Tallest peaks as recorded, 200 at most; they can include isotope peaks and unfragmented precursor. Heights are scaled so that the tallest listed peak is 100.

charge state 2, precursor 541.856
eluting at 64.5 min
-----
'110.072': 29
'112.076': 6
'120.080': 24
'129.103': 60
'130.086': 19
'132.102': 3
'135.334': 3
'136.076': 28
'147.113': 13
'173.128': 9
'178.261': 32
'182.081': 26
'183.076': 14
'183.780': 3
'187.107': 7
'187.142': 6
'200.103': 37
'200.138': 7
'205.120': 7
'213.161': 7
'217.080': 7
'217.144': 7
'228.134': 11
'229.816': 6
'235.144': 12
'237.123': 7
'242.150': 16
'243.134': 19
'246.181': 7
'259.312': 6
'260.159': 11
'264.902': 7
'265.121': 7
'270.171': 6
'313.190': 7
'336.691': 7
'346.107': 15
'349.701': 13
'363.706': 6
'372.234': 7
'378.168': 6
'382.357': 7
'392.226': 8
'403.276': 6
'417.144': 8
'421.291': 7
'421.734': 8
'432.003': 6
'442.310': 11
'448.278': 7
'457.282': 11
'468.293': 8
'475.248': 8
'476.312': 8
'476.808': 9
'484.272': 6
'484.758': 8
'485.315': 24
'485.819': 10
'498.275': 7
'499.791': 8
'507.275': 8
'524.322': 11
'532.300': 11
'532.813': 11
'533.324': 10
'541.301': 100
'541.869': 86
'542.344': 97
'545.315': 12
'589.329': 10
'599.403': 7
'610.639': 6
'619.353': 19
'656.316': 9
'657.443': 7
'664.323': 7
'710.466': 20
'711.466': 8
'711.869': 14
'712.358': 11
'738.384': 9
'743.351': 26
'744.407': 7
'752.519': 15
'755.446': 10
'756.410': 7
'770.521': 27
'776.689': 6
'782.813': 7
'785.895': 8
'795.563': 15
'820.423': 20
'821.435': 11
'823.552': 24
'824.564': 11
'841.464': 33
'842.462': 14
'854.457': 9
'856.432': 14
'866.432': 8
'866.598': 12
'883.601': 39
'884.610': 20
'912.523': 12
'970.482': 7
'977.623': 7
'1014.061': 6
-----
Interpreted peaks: 132.102 (y1) | 183.076 (b2-NH3) | 200.103 (b2) | 242.150 (y2-H2O) | 243.134 (y2-NH3) | 260.159 (y2) | 313.190 (b3) | 403.276 (b7-H2O²⁺) | 442.310 (y7²⁺) | 476.312 (b8²⁺) | 657.443 (y5) | 710.466 (b6) | 711.466 (b6 isotope) | 770.521 (y6) | 795.563 (a7) | 823.552 (b7) | 866.598 (y7-NH3) | 883.601 (y7) | 884.610 (y7 isotope)
Possible identities:
  AQLLRKIQL - 0.99
Mods: none
Formula: C49H91N15O12
Matched intensity: 20%
Precursor neutral mass: 1081.697 Da

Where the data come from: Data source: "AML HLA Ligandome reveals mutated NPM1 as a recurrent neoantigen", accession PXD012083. Organism of origin: Homo sapiens. Sample conditions: clinical group: acute myeloid leukemia; extract: HLA-bound peptides (immunoprecipitation). The peptides under study were measured in the absence of a protease digestion step. Peptide fragmentation: HCD.